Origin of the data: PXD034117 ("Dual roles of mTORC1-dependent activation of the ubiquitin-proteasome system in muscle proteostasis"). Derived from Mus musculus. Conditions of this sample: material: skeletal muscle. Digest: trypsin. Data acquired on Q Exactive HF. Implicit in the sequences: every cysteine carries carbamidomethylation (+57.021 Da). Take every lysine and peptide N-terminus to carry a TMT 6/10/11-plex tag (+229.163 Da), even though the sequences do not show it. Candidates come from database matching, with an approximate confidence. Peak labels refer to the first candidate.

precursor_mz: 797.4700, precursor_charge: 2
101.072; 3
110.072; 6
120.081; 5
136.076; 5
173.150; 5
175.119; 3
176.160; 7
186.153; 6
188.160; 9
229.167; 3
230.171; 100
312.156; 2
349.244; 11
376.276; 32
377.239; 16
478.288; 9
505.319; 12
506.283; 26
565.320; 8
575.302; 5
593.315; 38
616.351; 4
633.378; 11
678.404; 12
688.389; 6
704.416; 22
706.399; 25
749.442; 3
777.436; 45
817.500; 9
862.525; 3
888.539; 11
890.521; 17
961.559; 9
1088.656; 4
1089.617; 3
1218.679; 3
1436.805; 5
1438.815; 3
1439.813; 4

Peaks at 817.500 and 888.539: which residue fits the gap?
Gap of 71.039 observed, consistent with residue mass 71.037 for alanine (A).

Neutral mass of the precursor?
A neutral mass of 1592.925 Da follows from (m/z − 1.00728) × 2.

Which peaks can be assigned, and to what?
| m/z | ion |
|---|---|
| 376.276 | y1 |
| 505.319 | y2 |
| 633.378 | y3 |
| 704.416 | y4 |
| 817.500 | y5 |
| 888.539 | y6 |
| 1088.656 | y8 |
| 377.239 | b1 |
| 506.283 | b2 |
| 593.315 | b3 |
| 706.399 | b4 |
| 777.436 | b5 |
| 890.521 | b6 |
| 961.559 | b7 |
| 1089.617 | b8 |
| 616.351 | y3-NH3 |
| 575.302 | b3-H2O |
| 688.389 | b4-H2O |
| 349.244 | a1 |
| 478.288 | a2 |
| 565.320 | a3 |
| 678.404 | a4 |
| 749.442 | a5 |
| 862.525 | a6 |
| 101.072 | Q immonium |
| 120.081 | F immonium |
| 230.171 | cleaved tag |

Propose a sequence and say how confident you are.
1. FESIAIAQEK 99%